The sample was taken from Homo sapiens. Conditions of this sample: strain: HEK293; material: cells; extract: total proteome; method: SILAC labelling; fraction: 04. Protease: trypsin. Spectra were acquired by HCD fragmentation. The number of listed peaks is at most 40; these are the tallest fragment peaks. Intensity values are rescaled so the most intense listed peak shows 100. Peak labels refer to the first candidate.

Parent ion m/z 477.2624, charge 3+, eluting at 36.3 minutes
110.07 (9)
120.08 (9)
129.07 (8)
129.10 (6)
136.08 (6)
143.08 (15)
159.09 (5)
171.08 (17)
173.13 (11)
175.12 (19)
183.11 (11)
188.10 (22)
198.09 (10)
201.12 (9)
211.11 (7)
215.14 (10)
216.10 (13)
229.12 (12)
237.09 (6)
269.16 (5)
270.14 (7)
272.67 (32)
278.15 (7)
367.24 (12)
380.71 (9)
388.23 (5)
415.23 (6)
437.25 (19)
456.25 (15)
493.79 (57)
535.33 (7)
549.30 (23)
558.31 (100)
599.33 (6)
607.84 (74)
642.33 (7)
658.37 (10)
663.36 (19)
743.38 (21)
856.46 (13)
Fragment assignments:
* 175.12 = y1
* 388.23 = y3
* 272.67 = y4 2+
* 380.71 = y6 2+
* 437.25 = y7 2+
* 493.79 = y8 2+
* 558.31 = y9 2+
* 607.84 = y10 2+
* 658.37 = y11 2+
* 216.10 = b2
* 642.33 = y5-NH3
* 743.38 = y6-NH3
* 856.46 = y7-NH3
* 549.30 = y9-H2O 2+
* 599.33 = y10-NH3 2+
* 198.09 = b2-H2O
* 188.10 = a2
* 173.13 = int(TV-CO)
* 183.11 = int(TV-H2O)
* 201.12 = int(TV)
* 211.11 = int(VE-H2O)
* 215.14 = int(LT)
* 229.12 = int(VE)
Ranking:
  NTVELLTDRVNR (0.99)
Formula: C59H104N20O21
Monoisotopic mass: 1428.7685 Da
Precursor error: -2.2 ppm
Explained intensity: 76%
Bonds covered: 9 of 11
Neutral mass: 1428.765 Da
Residues whose order the peaks leave open: T7-D8, V10-N11